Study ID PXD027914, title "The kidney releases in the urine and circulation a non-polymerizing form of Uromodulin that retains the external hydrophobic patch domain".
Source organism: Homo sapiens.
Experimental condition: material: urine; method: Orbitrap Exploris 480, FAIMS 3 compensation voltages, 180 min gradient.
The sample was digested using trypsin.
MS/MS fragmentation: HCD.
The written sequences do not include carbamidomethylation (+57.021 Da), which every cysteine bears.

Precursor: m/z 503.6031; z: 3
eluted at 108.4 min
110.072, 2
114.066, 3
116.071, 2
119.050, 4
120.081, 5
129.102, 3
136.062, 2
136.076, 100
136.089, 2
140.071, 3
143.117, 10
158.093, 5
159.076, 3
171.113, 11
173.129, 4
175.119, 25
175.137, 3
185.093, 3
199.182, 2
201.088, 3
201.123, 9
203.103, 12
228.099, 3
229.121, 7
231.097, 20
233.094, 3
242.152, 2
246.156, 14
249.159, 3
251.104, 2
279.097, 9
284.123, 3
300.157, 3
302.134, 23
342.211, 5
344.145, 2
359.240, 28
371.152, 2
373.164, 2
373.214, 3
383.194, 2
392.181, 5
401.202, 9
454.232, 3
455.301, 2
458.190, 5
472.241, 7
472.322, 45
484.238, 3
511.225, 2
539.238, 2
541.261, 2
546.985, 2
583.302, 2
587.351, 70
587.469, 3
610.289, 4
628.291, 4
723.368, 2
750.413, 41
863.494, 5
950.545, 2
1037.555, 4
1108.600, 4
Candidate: TEAVASSLYDILAR 99%
Formula: C66H109N17O23
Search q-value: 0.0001
Protein: Beta-galactosidase (GLB1, P16278)
Protein positions: 286-299
Taxon: Homo sapiens
Assigned peaks:
m/z 136.076: imm. Y
m/z 143.117: internal-AV-CO
m/z 158.093: y1-NH3
m/z 159.076: internal-AS
m/z 171.113: internal-AV
m/z 173.129: internal-SL-CO
m/z 175.119: y1
m/z 201.088: internal-EA
m/z 201.123: internal-SL
m/z 203.103: a2
m/z 231.097: b2
m/z 242.152: internal-AVA
m/z 246.156: y2
m/z 251.104: internal-YD-CO
m/z 279.097: internal-YD
m/z 284.123: b3-H2O
m/z 300.157: internal-EAV
m/z 302.134: b3
m/z 342.211: y3-NH3
m/z 359.240: y3
m/z 383.194: b4-H2O
m/z 392.181: internal-LYD
m/z 401.202: b4
m/z 454.232: b5-H2O
m/z 455.301: y4-NH3
m/z 472.241: b5
m/z 472.322: y4
m/z 541.261: b6-H2O
m/z 587.351: y5
m/z 628.291: b7-H2O
m/z 750.413: y6
m/z 863.494: y7
m/z 1037.555: y9
m/z 1108.600: y10